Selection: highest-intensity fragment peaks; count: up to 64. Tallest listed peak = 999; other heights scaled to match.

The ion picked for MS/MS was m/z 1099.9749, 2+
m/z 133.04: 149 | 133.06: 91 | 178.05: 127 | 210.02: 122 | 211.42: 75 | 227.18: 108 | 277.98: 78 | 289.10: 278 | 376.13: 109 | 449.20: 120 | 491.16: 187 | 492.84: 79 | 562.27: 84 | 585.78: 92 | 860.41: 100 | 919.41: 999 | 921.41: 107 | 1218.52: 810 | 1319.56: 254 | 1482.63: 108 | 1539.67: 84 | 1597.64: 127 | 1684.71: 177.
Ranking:
1. ILC(+57.02)QSDYTPSDPMELC(+57.02)NR: 0.99
Chemical formula: C90H143N25O33S3
Calculated monoisotopic mass: 2197.9442 Da
Precursor error: -4.1 ppm
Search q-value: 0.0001
Residues the ladder does not order: C3-Q4, P9-D11, P12-E14, C16-R18
Peaks accounted for:
| m/z | ion |
|---|---|
| 133.04 | immonium C(cam) |
| 227.18 | b2 |
| 289.10 | int C(+57.02)Q |
| 376.13 | int C(+57.02)QS |
| 449.20 | y3 |
| 562.27 | y4 |
| 919.41 | y7 |
| 1218.52 | y10 |
| 1319.56 | y11 |
| 1482.63 | y12 |
| 1597.64 | y13 |
| 1684.71 | y14 |

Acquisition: The protein sample was treated with trypsin for digestion. Recorded with HCD fragmentation (instrument: Q Exactive).